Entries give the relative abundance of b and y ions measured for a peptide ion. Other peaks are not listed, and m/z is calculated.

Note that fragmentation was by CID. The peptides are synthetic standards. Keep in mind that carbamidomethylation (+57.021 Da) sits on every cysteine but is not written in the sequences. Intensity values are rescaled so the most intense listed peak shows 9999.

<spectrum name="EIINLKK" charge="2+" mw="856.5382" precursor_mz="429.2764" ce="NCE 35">
<masses>147.113 243.134 251.671 275.208 308.213 356.218 356.224 364.755 388.292 470.261 502.335 583.345 615.419 711.440 728.503</masses>
<heights>1850 2242 110 1559 2411 708 708 3513 1586 476 6054 1182 9999 1798 188</heights>
<ion>"y1" "b2" "y4 2+" "y2" "y5 2+" "b3" "b6 2+" "y6 2+" "y3" "b4" "y4" "b5" "y5" "b6" "y6"</ion>
</spectrum>

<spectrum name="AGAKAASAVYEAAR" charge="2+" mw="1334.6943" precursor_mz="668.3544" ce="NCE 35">
<masses>200.103 246.156 279.156 317.193 328.198 364.208 390.206 399.235 445.740 446.236 469.241 470.272 510.261 545.780 557.304 568.807 581.299 604.325 609.299 628.341 632.836 708.367 727.410 779.405 866.437 890.473 937.474 1008.511 1019.516 1090.553 1136.606 1161.590 1207.643 1264.664</masses>
<heights>365 104 2 712 1085 62 4 2051 28 633 33 1874 102 50 984 3457 43 727 2798 913 343 2646 1113 3203 7568 407 9999 9740 578 239 262 223 22 5</heights>
<ion>"b3" "y2" "b7 2+" "y3" "b4" "b9 2+" "y7 2+" "b5" "b10 2+" "y4" "y9 2+" "b6" "b11 2+" "b12 2+" "b7" "y11 2+" "b13 2+" "y12 2+" "y5" "b8" "y13 2+" "y6" "b9" "y7" "y8" "b10" "y9" "y10" "b11" "b12" "y11" "b13" "y12" "y13"</ion>
</spectrum>

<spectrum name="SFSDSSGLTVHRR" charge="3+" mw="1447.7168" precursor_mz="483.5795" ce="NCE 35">
<masses>175.119 235.108 284.177 322.140 331.220 334.701 391.243 419.754 437.167 463.270 468.279 506.786 524.199 564.299 567.347 607.815 611.231 637.810 668.252 668.395 681.350 781.336 781.479 838.501 981.452 1118.511</masses>
<heights>12 1187 13 107 21 6 22 82 79 143 46 242 29 551 14 9999 72 24 30 30 135 23 23 5 1 4</heights>
<ion>"y1" "b2" "y4 2+" "b3" "y2" "y5 2+" "y6 2+" "y7 2+" "b4" "y8 2+" "y3" "y9 2+" "b5" "y10 2+" "y4" "y11 2+" "b6" "b12 2+" "b7" "y5" "y12 2+" "b8" "y6" "y7" "b10" "b11"</ion>
</spectrum>

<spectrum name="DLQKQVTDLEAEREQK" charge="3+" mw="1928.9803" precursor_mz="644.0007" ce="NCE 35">
<masses>229.118 243.140 275.171 280.661 307.169 345.182 356.703 357.177 380.701 404.214 407.227 445.222 464.740 485.272 521.282 559.278 560.315 585.804 609.802 613.330 621.322 659.336 685.844 689.358 712.399 723.365 760.395 763.894 787.413 813.446 828.415 851.442 889.437 892.445 928.473 1002.521 1041.557 1117.548 1170.600 1218.596 1241.637 1317.664 1370.680 1445.723</masses>
<heights>413 136 642 559 6 64 123 611 1035 83 88 479 163 230 116 496 923 173 1345 748 116 1432 221 965 671 3081 2524 395 9999 385 5522 3139 1445 2214 2068 550 280 281 251 265 29 110 163 30</heights>
<ion>"b2" "b4 2+" "y2" "y4 2+" "b5 2+" "y5 2+" "b6 2+" "b3" "y6 2+" "y3" "b7 2+" "y7 2+" "b8 2+" "b4" "b9 2+" "y9 2+" "y4" "b10 2+" "y10 2+" "b5" "b11 2+" "y11 2+" "b12 2+" "y5" "b6" "y12 2+" "y6" "b13 2+" "y13 2+" "b7" "b14 2+" "y14 2+" "y7" "b15 2+" "b8" "y8" "b9" "y9" "b10" "y10" "b11" "y11" "b12" "y12"</ion>
</spectrum>

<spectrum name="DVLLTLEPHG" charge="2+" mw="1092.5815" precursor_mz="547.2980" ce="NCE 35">
<masses>213.098 215.103 310.151 328.187 383.708 439.194 440.250 441.271 489.785 509.782 542.318 552.278 653.325 655.403 766.409 784.445 879.493 881.498 978.562 1018.557</masses>
<heights>775 1720 2834 4760 101 6249 5947 5219 143 413 6 1439 9999 4231 5200 2168 2165 95 11 3</heights>
<ion>"y2" "b2" "y3" "b3" "y7 2+" "y4" "y8 2+" "b4" "y9 2+" "b9 2+" "b5" "y5" "y6" "b6" "y7" "b7" "y8" "b8" "y9" "b9"</ion>
</spectrum>

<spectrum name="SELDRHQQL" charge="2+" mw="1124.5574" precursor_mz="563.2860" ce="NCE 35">
<masses>217.082 260.160 330.166 341.193 388.219 398.707 433.709 445.193 455.249 497.739 519.770 525.278 601.294 681.379 738.353 796.406 866.411 909.490 994.470</masses>
<heights>688 379 112 147 235 255 1221 475 2406 9999 219 580 670 1246 2746 615 2245 661 12</heights>
<ion>"b2" "y2" "b3" "y5 2+" "y3" "y6 2+" "b7 2+" "b4" "y7 2+" "b8 2+" "y8 2+" "y4" "b5" "y5" "b6" "y6" "b7" "y7" "b8"</ion>
</spectrum>

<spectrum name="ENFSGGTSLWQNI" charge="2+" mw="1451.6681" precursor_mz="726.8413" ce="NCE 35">
<masses>244.093 246.145 374.203 391.161 478.193 535.215 560.283 592.236 673.367 693.284 760.399 780.316 861.446 893.400 918.468 975.489 1062.521 1079.479 1207.538 1209.590 1321.581 1323.633</masses>
<heights>687 666 1664 1135 1525 1008 7446 9999 3960 3784 3877 844 1297 6230 1289 3127 2156 2871 3174 643 227 611</heights>
<ion>"b2" "y2" "y3" "b3" "b4" "b5" "y4" "b6" "y5" "b7" "y6" "b8" "y7" "b9" "y8" "y9" "y10" "b10" "b11" "y11" "b12" "y12"</ion>
</spectrum>